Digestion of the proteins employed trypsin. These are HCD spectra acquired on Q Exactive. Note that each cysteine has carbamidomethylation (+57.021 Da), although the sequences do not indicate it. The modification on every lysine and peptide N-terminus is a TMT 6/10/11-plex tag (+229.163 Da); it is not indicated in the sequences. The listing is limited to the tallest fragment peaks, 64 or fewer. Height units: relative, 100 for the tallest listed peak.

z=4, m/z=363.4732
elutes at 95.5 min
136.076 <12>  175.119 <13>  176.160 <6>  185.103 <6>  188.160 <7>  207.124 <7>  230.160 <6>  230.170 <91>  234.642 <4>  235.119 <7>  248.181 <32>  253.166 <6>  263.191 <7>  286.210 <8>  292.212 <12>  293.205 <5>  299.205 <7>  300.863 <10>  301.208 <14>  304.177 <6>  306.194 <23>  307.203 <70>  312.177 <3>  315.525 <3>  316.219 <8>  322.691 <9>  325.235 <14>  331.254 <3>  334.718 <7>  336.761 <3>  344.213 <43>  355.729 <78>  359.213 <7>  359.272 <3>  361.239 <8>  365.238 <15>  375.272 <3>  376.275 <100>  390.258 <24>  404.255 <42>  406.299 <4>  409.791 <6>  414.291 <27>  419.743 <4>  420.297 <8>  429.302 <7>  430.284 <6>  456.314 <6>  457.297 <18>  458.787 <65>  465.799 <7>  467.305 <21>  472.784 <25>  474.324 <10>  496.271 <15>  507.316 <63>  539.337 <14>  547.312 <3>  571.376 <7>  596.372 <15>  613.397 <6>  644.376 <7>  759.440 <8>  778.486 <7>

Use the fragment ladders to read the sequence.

The neutral mass of the precursor (m/z 363.4732, 4+) is 1449.864 Da.

y series, read from the C-terminus, beginning at water plus a proton (19.018):
y1 376.275: +357.257 = K(+229.16)
y2 507.316: +131.041 = M
y3 644.376: +137.060 = H
Spacing between the final y ion and MH+: 806.49 = a gap, not read here

b ions, from the N-terminus, starting at a proton (1.007):
b1 344.213: +343.206 = N with the terminal +229.16
b2 457.297: +113.084 = L/I
b3 613.397: +156.100 = R

Given the precursor mass, the b ion at 613.397 and the y ion at 644.376 break bonds that are 194.11 apart: a mass that would fit P + P

Reading, N- to C-terminus: NLR[194.11]HMK (unresolved stretches are given as masses). Leu and Ile weigh the same, so both are written L.

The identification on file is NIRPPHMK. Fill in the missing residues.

194.11 Da is PP, whose residues add up to 194.106.
Calculated mass 1449.864 Da; observed 1449.864 Da.

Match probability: 0.99
Fragment ions:
int. PH-28: 207.124
tag ion: 230.170
int. PH: 235.119
b3^2+: 307.203
b6^3+: 315.525
a1: 316.219
y3^2+: 322.691
b1: 344.213
b4^2+: 355.729
y1: 376.275
b5^2+: 404.255
y5^2+: 419.743
a2: 429.302
b2: 457.297
b6^2+: 472.784
y2: 507.316
b3-17: 596.372
b3: 613.397
y3: 644.376